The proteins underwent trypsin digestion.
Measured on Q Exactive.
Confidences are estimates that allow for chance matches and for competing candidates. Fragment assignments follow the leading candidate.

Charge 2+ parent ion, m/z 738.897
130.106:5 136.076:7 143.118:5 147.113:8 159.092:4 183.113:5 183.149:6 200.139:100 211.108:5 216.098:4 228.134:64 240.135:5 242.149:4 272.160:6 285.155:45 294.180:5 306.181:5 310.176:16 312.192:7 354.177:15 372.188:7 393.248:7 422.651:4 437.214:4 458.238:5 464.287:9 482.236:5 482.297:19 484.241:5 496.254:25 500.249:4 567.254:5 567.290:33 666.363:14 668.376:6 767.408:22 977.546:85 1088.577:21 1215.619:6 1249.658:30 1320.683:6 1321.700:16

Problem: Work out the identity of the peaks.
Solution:
147.11,y1
310.18,y2
496.25,y3
567.29,y4
666.36,y5
767.41,y6
977.55,y8
1249.66,y11
1320.68,y12
228.13,b2
285.16,b3
372.19,b4
500.25,b5
1088.58,y9-NH3
354.18,b4-H2O
482.24,b5-H2O
200.14,a2
216.10,int(SQ)
272.16,int(TVA)
294.18,int(PIT-H2O)
312.19,int(PIT)
458.24,int(TVAW)
482.30,int(PITVA)
668.38,int(PITVAW)
136.08,Y immonium
159.09,W immonium

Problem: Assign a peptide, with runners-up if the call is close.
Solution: (+57.02)-VAGSQPITVAWYK (0.85); else something unlisted (0.15)

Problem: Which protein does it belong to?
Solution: Titin (Ttn, A2ASS6), residues 9161 to 9173.

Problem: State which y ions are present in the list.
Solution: y1, y2, y3, y4, y5, y6, y8, y11 and y12.

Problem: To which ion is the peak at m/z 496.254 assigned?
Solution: Ion: y3. m/z: 496.254. Corresponds to the last 3 residues (WYK), charge 1+.